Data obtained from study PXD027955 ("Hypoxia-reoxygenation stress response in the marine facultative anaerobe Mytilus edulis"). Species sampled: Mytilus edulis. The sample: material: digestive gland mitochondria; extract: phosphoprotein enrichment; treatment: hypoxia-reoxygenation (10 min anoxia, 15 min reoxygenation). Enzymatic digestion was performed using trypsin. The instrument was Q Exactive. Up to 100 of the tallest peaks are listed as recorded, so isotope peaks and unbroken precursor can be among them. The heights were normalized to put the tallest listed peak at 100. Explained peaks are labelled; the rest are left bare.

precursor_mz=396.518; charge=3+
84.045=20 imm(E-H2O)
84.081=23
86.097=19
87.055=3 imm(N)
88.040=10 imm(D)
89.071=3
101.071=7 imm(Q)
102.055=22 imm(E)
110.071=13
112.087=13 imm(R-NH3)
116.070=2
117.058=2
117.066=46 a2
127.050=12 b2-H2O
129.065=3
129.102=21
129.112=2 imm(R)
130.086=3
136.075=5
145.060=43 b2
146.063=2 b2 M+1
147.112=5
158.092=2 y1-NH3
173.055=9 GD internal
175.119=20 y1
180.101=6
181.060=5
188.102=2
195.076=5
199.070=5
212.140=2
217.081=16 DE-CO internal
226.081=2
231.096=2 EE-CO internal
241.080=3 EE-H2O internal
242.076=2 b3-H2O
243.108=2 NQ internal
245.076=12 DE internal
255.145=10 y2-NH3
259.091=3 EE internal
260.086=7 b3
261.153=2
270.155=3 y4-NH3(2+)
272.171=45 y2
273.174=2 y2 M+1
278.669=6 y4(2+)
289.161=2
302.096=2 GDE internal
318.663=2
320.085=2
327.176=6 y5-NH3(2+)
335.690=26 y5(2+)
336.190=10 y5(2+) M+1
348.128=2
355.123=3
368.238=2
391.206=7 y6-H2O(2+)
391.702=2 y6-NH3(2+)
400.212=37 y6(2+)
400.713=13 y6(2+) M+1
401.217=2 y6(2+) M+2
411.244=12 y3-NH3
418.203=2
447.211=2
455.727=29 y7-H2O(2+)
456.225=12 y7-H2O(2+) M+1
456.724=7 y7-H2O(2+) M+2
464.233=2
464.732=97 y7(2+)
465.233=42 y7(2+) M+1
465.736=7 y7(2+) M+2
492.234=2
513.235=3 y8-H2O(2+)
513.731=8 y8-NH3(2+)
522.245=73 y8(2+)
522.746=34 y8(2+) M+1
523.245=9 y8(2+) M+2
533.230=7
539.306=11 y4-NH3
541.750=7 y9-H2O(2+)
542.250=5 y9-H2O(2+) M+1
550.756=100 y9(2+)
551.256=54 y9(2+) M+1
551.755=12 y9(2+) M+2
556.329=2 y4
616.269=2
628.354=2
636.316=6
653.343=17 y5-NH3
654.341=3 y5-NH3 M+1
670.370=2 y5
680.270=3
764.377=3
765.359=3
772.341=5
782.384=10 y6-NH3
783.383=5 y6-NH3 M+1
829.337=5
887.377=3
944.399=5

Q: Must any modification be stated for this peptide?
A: No, there is none to report.

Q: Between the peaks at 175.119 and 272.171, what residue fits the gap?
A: A difference of 97.052 is observed; it matches proline (P), residue mass 97.053.

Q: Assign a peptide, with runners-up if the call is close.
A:
* SGDEENQRPR	0.99

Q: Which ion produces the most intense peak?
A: The ion observed at m/z 550.756 is y9(2+). It represents the last 9 residues (GDEENQRPR), charge 2+.

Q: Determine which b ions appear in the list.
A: b2 and b3.

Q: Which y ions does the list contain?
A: y1, y2, y4, y5, y6, y7, y8 and y9.